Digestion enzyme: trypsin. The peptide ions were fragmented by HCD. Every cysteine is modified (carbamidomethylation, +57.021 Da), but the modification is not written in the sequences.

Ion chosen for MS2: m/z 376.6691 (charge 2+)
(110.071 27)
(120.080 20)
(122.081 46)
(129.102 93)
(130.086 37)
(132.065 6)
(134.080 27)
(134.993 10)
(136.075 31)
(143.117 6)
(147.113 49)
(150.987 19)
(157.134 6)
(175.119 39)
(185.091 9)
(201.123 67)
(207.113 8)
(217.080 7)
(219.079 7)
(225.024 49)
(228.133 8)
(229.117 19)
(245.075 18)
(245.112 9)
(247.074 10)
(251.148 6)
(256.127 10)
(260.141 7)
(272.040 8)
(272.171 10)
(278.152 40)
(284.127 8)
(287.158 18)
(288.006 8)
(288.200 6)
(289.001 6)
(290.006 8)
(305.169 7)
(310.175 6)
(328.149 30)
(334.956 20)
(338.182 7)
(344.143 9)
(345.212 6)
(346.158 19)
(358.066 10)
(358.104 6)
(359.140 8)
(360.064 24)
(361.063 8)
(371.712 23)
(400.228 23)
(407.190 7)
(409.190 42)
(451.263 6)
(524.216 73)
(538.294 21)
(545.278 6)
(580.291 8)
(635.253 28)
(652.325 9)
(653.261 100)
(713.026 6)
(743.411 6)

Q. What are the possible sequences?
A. VEDMMK
Confidence: 98%

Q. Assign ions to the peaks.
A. 129.102 -> y1-H2O | 130.086 -> y1-NH3 | 147.113 -> y1 | 201.123 -> a2 | 229.117 -> b2 | 260.141 -> y2-H2O | 278.152 -> y2 | 344.143 -> b3 | 409.190 -> y3 | 524.216 -> y4 | 635.253 -> y5-H2O | 653.261 -> y5